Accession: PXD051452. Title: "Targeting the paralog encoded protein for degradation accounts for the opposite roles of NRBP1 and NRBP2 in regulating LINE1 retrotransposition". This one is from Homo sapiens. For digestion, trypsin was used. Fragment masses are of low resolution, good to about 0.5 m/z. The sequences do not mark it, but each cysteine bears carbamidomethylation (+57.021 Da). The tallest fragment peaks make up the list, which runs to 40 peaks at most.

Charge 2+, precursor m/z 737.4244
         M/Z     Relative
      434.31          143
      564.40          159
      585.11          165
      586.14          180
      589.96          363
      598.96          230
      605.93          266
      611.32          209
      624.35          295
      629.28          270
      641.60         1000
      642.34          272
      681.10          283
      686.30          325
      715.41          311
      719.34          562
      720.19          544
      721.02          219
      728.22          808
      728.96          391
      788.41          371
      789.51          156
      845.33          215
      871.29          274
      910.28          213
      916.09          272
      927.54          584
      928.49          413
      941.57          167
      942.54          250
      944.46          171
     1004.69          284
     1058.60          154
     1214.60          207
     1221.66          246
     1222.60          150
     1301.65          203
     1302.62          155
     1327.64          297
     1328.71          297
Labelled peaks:
434.31 → y4
564.40 → b10(2+)
611.32 → y11(2+)
686.30 → b5
728.22 → p-H2O(2+)
788.41 → y8
789.51 → y8+i
941.57 → b8
944.46 → y9
1058.60 → y10
1214.60 → b11
1221.66 → y11
1222.60 → y11+i
1327.64 → b12
1328.71 → b12+i
Ranked matches: {"(+26.02)-LLYNRPGTVSSLK": 0.50}